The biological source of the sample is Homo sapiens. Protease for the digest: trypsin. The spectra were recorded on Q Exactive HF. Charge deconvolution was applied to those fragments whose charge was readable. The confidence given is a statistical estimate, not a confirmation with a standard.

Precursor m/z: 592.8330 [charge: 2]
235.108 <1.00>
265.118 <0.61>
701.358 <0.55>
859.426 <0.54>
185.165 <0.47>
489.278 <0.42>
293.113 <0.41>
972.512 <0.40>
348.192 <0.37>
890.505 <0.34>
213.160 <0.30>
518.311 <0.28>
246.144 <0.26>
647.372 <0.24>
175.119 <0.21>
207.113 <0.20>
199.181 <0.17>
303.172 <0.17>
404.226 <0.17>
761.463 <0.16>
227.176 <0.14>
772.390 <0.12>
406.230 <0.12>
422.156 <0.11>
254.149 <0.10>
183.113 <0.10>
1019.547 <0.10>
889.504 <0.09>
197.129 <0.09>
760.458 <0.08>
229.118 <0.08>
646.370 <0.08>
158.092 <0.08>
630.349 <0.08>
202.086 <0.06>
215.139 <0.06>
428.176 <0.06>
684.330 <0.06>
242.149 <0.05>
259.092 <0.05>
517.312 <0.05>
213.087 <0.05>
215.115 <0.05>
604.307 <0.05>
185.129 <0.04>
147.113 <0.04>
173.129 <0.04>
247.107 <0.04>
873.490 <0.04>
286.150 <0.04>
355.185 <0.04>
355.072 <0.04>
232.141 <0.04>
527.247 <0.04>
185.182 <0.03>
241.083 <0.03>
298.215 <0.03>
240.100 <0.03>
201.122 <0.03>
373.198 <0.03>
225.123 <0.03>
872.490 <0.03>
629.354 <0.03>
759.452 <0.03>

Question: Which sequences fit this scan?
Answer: LVISAPDSQVR
Estimated probability: 98%

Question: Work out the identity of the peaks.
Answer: {"158.09": "y1-NH3", "175.12": "y1", "185.17": "a2", "213.16": "b2", "428.18": "int PDSQ", "489.28": "y4", "527.25": "int PDSQV", "604.31": "y5", "684.33": "y6-NH3", "701.36": "y6", "772.39": "y7", "859.43": "y8", "972.51": "y9"}